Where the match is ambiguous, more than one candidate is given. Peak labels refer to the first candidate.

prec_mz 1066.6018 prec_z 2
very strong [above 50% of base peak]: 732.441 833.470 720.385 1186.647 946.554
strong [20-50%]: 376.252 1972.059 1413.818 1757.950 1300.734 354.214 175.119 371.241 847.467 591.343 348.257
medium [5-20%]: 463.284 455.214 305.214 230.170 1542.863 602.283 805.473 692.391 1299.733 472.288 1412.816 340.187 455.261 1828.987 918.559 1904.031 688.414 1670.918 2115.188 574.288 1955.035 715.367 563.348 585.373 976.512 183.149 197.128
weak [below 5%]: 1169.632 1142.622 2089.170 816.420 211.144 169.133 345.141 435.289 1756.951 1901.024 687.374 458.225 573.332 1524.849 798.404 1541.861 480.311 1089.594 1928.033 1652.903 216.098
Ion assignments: 175.119 is y1, 371.241 is y3, 472.288 is y4, 585.373 is y5, 732.441 is y6, 847.467 is y7, 976.512 is y8, 1089.594 is y9, 1186.647 is y10, 1299.733 is y11, 1412.816 is y12, 1541.861 is y13, 1756.951 is y15, 376.252 is b1, 463.284 is b2, 591.343 is b3, 720.385 is b4, 833.470 is b5, 946.554 is b6, 354.214 is y3-NH3, 455.261 is y4-NH3, 1169.632 is y10-NH3, 1652.903 is y14-NH3, 573.332 is b3-H2O, 348.257 is a1, 435.289 is a2, 563.348 is a3, 692.391 is a4, 805.473 is a5, 918.559 is a6, 169.133 is internal PV-CO, 183.149 is internal IP-CO, 197.128 is internal PV, 211.144 is internal IP, 216.098 is internal SQ, 340.187 is internal PIE, 345.141 is internal SQE, 455.214 is internal PIED, 458.225 is internal SQEL, 602.283 is internal PIEDF, 715.367 is internal PIEDFI, 305.214 is whole tag
Ranked matches: {"[TMTpro]-ASQELIPIEDFITPVR": "99%"}
PTMs: a TMTpro tag on the N-terminus | Molecular formula: C91[13C]7H159N21[15N]2O29 | Calculated monoisotopic mass: 2131.1850 Da | Bonds covered: 14 of 15 | Source protein: Large ribosomal subunit protein mL40 (Mrpl40, Q9Z2Q5) | Order taken from the database: P14-V15

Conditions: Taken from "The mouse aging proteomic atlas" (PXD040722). Sample source (organism): Mus musculus. Conditions of this sample: strain: C57BL/6J; genotype: wild type; mixed in run: ages 6, 15, 24 and 30 months. The enzyme used for digestion was trypsin. The instrument in this experiment was Orbitrap Fusion Lumos.